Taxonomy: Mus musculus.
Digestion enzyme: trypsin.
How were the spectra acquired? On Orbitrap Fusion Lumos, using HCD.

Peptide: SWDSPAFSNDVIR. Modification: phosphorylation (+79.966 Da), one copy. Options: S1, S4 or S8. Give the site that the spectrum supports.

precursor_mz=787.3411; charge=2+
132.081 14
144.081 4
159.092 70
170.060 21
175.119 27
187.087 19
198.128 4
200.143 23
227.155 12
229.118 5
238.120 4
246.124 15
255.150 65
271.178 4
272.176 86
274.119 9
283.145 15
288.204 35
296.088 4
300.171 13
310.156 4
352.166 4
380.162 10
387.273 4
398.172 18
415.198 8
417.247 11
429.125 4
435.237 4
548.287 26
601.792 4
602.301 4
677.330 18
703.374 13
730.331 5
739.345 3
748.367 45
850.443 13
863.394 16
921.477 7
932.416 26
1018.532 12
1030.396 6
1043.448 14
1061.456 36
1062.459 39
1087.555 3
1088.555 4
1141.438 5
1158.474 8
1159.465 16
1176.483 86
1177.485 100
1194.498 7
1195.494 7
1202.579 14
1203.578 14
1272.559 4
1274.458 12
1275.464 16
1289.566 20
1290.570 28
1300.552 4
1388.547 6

The modified site is S4, giving SWDS(ph)PAFSNDVIR. Agreement with b2 at 274.119 and y11 at 1300.552 is found for S4 but not for S1. Ion(s) y6 at 703.374, y7 at 850.443 and y9 at 1018.532: match for S4, no match for S8.

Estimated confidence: 0.95
Fragment ions: imm W at 159.092, y1 at 175.119, a2 at 246.124, y2-17 at 271.178, b2 at 274.119, y2 at 288.204, y3 at 387.273, y11-98(2+) at 601.792, y6 at 703.374, y7 at 850.443, y8 at 921.477, y9 at 1018.532, y10-98 at 1087.555, y10-98 iso1 at 1088.555, y11-98 at 1202.579, y11-98 iso1 at 1203.578, y11 at 1300.552